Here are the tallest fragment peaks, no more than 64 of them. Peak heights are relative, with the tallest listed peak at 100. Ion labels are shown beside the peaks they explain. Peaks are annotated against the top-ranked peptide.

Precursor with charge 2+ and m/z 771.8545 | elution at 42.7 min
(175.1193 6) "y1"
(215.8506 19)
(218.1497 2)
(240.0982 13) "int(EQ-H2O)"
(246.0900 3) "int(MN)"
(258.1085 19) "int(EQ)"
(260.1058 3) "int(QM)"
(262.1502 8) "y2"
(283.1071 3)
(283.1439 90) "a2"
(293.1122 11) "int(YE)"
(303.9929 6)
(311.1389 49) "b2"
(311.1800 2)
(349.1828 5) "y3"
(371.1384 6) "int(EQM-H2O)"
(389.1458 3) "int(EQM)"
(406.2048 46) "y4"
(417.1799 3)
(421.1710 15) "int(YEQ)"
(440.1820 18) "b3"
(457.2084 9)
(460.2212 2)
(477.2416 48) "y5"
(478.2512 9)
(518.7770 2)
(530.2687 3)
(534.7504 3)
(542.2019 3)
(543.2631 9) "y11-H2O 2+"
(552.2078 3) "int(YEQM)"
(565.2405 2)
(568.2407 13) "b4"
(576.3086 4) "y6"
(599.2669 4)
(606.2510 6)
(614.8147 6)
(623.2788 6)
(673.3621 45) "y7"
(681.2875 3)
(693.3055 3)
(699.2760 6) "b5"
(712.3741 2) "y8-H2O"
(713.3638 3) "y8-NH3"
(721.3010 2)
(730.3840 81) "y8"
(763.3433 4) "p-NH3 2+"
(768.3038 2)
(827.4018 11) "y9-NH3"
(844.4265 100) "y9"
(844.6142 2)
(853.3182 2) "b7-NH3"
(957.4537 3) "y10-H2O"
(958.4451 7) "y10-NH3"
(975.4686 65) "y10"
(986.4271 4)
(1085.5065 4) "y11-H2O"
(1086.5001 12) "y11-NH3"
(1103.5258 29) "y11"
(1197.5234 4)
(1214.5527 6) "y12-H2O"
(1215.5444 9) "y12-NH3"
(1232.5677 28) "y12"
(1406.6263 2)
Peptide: FYEQMNGPVAGSSR 0.99
Modifications: none | Elemental formula: C66H99N19O22S | Theoretical neutral mass: 1541.6933 Da | Bond coverage: 12 of 13 | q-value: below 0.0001 | Order taken from the database: F1-Y2

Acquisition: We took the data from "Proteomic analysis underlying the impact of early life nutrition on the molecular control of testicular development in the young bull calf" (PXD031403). organism=Bos taurus. The proteins underwent trypsin digestion. Acquisition details: instrument Q Exactive, fragmentation HCD.